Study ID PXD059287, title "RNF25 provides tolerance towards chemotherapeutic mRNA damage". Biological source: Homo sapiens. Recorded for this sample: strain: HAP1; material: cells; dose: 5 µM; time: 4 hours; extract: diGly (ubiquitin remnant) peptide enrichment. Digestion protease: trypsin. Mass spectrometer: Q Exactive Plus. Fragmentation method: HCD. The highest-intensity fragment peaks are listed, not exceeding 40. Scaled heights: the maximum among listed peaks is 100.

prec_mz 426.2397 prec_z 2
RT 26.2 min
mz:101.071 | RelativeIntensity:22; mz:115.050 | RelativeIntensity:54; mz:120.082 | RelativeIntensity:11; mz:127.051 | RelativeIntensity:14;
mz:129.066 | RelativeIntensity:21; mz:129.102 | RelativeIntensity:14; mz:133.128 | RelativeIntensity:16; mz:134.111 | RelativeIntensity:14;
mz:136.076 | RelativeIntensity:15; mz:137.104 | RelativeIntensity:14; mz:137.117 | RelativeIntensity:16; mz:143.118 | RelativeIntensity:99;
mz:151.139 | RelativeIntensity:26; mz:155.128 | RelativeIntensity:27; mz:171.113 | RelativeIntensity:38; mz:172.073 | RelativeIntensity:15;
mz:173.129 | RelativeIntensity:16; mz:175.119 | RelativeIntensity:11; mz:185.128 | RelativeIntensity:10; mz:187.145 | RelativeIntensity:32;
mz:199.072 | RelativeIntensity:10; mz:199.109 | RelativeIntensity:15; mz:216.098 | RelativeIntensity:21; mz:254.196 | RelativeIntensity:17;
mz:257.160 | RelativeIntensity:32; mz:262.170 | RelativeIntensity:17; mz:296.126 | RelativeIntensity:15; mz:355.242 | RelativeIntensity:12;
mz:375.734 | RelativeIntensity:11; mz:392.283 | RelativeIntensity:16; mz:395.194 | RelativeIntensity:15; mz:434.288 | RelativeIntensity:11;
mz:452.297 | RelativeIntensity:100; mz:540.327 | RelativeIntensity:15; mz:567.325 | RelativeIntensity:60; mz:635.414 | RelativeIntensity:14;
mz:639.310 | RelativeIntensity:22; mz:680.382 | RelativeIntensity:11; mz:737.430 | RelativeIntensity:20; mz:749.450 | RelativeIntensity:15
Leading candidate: GGGIDPTVK(+8)
Conf.: secure
Theoretical neutral mass: 850.4640 Da
Precursor error: +1.0 ppm
Explained intensity: 35%
Source protein: Gem-associated protein 5 (GEMIN5, Q8TEQ6)
Position in protein: 274-282
Species: Homo sapiens
Neutral mass: 850.465 Da
Order not shown by the fragments: none
Labelled peaks: 115.050 is b2; 137.117 is y1-H2O; 155.128 is y1; 172.073 is b3; 254.196 is y2; 355.242 is y3; 434.288 is y4-H2O; 452.297 is y4; 567.325 is y5; 737.430 is y7